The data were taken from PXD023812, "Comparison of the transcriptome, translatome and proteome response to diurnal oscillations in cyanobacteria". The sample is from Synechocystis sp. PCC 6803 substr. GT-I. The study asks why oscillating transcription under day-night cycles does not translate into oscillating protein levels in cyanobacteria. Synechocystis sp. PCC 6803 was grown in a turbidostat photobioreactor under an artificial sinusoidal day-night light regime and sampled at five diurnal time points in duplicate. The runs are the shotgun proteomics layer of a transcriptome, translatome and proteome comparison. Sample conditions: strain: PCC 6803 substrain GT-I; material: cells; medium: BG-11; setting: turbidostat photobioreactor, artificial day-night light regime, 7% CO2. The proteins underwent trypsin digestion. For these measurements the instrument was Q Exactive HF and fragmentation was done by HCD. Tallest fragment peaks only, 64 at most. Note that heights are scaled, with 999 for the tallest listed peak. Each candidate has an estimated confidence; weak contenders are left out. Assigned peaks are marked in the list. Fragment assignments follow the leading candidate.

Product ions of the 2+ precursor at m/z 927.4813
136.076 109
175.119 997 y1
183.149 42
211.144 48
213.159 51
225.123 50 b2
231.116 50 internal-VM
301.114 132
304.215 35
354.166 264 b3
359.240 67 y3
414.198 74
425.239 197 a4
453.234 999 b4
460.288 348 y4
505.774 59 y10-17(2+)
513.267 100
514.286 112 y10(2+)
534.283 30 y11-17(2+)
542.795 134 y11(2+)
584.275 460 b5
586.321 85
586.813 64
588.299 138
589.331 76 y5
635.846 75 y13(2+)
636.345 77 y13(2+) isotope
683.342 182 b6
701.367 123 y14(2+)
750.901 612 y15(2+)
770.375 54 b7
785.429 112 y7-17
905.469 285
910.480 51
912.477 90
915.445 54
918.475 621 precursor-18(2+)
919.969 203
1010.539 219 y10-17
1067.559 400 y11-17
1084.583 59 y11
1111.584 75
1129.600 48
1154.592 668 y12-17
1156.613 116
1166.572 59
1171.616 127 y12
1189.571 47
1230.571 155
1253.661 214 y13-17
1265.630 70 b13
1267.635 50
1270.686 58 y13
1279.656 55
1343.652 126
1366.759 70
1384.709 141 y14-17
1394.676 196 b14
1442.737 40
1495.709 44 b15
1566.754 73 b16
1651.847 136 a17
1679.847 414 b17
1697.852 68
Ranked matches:
* [Gln->pyro-Glu]-QLEVMVSGPGAGRETAIR, 99%
Chemical formula: C78H132N24O26S | Calculated monoisotopic mass: 1852.9465 Da | Explained intensity: 78% | Cleavages seen: 12 of 17 | Taxon: Synechocystis sp. | Order not fixed by the main ion series: Q1-L2, P9-R13